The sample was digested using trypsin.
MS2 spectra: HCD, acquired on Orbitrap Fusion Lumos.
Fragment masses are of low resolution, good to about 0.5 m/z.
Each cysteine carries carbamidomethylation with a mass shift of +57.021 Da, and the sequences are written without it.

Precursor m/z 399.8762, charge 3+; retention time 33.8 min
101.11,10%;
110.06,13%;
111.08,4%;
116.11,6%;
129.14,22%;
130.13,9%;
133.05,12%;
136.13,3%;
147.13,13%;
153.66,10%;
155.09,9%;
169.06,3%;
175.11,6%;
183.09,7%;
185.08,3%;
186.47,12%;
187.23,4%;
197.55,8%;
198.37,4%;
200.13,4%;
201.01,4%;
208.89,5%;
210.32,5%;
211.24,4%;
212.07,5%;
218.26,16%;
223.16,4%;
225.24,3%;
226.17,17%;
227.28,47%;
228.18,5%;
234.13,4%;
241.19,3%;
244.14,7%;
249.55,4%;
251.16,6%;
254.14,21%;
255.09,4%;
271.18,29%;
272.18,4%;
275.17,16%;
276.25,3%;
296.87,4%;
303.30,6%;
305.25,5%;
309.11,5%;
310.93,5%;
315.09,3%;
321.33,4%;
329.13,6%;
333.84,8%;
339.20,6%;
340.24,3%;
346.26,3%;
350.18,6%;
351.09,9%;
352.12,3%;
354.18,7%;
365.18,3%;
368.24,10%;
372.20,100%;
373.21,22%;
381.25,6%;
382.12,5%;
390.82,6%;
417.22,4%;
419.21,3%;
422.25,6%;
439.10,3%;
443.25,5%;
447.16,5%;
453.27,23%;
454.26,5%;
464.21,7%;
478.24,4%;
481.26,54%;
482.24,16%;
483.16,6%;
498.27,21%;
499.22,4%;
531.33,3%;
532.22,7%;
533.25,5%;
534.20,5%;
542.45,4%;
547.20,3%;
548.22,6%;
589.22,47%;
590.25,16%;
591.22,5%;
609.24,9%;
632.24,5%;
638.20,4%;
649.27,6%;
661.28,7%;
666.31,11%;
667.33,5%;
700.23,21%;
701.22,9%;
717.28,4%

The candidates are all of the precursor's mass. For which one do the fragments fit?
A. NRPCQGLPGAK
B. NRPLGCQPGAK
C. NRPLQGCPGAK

Option C: NRPLQGCPGAK. A count of matched b and y ions gives 13 for A, 15 for B and 21 for C.

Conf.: 0.99
Matched peaks: 372.20 (y4), 481.26 (b4), 589.22 (y6), 271.18 (b2), 453.27 (a4 or b8-H2O++), 373.21 (y4 M+1), 129.14 (y1-H2O), 254.14 (b2-NH3), 482.24 (b4 M+1), 275.17 (y3), 218.26 (y2), 590.25 (y6 M+1), 147.13 (y1), 666.31 (b6), 368.24 (b3), 609.24 (b5), 333.84 (b6++), 532.22 (y5), 667.33 (b6 M+1), 717.28 (y7)